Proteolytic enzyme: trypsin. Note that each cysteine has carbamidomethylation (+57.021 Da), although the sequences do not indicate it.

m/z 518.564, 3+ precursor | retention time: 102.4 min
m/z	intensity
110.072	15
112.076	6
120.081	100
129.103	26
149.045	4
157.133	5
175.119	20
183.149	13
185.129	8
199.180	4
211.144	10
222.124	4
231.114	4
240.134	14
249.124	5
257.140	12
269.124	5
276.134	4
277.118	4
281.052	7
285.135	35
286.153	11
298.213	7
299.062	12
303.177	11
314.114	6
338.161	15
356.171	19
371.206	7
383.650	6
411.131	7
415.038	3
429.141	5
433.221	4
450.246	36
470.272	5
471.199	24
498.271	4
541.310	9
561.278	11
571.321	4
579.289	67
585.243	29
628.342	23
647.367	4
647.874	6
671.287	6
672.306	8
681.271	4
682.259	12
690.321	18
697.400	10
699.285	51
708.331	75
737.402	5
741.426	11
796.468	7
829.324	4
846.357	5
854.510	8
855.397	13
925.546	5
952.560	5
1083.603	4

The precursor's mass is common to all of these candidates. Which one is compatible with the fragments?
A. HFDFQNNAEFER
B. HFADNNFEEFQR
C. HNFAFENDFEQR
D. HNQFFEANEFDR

HFADNNFEEFQR, candidate B. Compare the matched b and y ions: 2 for A, 12 for B, 3 for C and 1 for D.

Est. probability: 0.99
Assigned peaks: 175.119 = y1, 303.177 = y2, 450.246 = y3, 579.289 = y4, 708.331 = y5, 855.397 = y6, 285.135 = b2, 356.171 = b3, 471.199 = b4, 585.243 = b5, 699.285 = b6, 846.357 = b7, 286.153 = y2-17, 433.221 = y3-17, 561.278 = y4-18, 690.321 = y5-18, 338.161 = b3-18, 681.271 = b6-18, 682.259 = b6-17, 829.324 = b7-17, 257.140 = a2, 671.287 = a6, 249.124 = int. FE-28, 276.134 = int. FQ, 277.118 = int. FE, 110.072 = H immonium, 120.081 = F immonium